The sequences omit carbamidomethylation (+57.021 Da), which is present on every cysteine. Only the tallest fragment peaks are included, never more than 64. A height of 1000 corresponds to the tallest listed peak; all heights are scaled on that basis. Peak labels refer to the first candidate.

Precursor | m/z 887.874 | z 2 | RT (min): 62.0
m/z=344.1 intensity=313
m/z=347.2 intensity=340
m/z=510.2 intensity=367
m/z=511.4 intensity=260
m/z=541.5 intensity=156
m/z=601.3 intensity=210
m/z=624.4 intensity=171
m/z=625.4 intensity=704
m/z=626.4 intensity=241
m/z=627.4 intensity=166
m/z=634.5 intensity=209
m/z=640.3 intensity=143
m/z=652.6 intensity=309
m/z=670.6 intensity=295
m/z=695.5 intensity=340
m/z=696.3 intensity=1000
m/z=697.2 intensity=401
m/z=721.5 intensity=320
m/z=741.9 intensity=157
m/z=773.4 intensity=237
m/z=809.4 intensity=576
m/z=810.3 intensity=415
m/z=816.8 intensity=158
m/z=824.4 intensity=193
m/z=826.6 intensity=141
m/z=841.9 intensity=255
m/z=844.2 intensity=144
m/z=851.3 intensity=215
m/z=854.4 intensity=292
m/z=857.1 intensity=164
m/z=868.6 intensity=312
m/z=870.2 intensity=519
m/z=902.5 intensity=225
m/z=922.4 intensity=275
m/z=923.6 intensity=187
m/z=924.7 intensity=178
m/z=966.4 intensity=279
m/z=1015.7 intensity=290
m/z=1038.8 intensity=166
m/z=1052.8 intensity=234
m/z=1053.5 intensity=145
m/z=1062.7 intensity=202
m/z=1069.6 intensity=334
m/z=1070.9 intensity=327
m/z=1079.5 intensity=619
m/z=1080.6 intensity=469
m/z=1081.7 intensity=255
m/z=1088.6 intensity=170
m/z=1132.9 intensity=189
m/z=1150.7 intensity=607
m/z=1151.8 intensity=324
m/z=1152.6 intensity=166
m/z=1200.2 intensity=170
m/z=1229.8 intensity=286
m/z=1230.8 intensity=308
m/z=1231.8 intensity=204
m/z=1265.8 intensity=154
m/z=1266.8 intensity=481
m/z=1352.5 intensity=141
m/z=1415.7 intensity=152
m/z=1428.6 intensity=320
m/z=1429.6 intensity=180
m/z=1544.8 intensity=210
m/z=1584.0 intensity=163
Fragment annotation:
347.2	y3
510.2	y4
625.4	y5
626.4	y5 iso1
696.3	y6
697.2	y6 iso1
809.4	y7
922.4	y8
923.6	y8 iso1
966.4	b8
1069.6	y9
1079.5	b9
1080.6	b9 iso1
1415.7	y12
1428.6	b12
1429.6	b12 iso1
1544.8	y13
Top candidate: MVEDACM(ox)LLADYN(deam)GR (90%)
Molecular formula: C72H115N19O27S3 | Share of listed intensity explained: 37% | Bonds covered: 9 of 14 | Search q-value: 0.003 | From protein: Regulation of nuclear pre-mRNA domain-containing protein 1A (RPRD1A, Q96P16) | Location: 215-229 | Measured neutral mass: 1773.733 Da | Stretches of unproven order: M1-V2, D4-C6, N13-R15

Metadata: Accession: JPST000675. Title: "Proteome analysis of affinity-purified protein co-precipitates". The sample material stems from Homo sapiens. Recorded for this sample: strain: HEK293T; material: nucleosome/chromatin fraction; extract: affinity purification. Enzyme: trypsin. Fragment m/z values are accurate only to about 0.5.